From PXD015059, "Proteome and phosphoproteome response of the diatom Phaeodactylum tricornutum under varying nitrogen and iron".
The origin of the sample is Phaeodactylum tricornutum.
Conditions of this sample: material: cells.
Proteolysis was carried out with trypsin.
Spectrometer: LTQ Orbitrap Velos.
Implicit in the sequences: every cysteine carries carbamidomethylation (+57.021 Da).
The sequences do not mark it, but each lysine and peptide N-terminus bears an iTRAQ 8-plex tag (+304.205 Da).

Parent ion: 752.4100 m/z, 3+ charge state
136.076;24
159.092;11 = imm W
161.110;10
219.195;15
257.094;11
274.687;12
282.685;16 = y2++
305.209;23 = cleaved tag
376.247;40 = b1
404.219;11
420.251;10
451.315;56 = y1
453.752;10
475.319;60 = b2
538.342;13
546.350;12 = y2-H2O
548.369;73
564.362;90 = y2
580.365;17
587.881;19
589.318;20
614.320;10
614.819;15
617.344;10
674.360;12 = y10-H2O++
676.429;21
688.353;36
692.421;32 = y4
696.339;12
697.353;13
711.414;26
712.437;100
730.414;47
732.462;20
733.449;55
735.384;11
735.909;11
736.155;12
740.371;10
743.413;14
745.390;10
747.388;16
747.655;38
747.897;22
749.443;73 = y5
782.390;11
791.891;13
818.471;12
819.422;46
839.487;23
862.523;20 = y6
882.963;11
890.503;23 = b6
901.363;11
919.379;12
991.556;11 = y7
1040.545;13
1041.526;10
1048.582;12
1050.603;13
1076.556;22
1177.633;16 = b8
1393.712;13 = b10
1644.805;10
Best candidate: AVPFNGWTSELGGAP[Oxidation]K (prob. 0.75); alternatively none of these (prob. 0.25)
Measured neutral mass: 2254.208 Da